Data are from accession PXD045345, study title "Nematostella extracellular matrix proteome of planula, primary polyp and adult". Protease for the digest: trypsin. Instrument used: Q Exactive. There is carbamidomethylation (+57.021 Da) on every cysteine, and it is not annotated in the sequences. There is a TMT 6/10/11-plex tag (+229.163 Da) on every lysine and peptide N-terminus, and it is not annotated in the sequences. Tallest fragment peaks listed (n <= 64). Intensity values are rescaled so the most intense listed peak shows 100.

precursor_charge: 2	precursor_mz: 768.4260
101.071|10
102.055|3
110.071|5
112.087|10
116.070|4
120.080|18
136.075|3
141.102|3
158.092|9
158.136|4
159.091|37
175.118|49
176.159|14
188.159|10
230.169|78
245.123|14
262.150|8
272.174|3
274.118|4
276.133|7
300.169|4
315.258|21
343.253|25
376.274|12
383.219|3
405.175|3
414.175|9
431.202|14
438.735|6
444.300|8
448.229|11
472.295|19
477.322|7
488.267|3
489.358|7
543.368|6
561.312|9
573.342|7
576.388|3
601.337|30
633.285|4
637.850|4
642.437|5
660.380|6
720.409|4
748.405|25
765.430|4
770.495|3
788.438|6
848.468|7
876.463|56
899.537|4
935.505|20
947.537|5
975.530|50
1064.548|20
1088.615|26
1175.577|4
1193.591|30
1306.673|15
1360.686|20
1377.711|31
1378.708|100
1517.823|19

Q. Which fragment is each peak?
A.
- 175.118: y_1 +R
- 262.150: y_2 +S
- 448.229: y_3 +W
- 561.312: y_4 +I
- 660.380: y_5 +V
- 788.438: y_6 +Q
- 935.505: y_7 +F
- 1064.548: y_8 +E
- 1193.591: y_9 +E
- 343.253: b_1 +L
- 472.295: b_2 +E
- 601.337: b_3 +E
- 748.405: b_4 +F
- 876.463: b_5 +Q
- 975.530: b_6 +V
- 1088.615: b_7 +I
- 158.092: y_1-NH3
- 245.123: y_2-NH3
- 431.202: y_3-NH3
- 1175.577: y_9-H2O
- 315.258: a_1
- 444.300: a_2
- 573.342: a_3
- 720.409: a_4
- 848.468: a_5
- 947.537: a_6
- 272.174: IW-CO internal
- 274.118: WS internal
- 276.133: FQ internal
- 300.169: IW internal
- 405.175: EFQ internal
- 101.071: imm Q
- 102.055: imm E
- 112.087: imm R-NH3
- 120.080: imm F
- 159.091: imm W
- 230.169: intact tag

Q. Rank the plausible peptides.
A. LEEFQVIWSR
Match confidence: very strong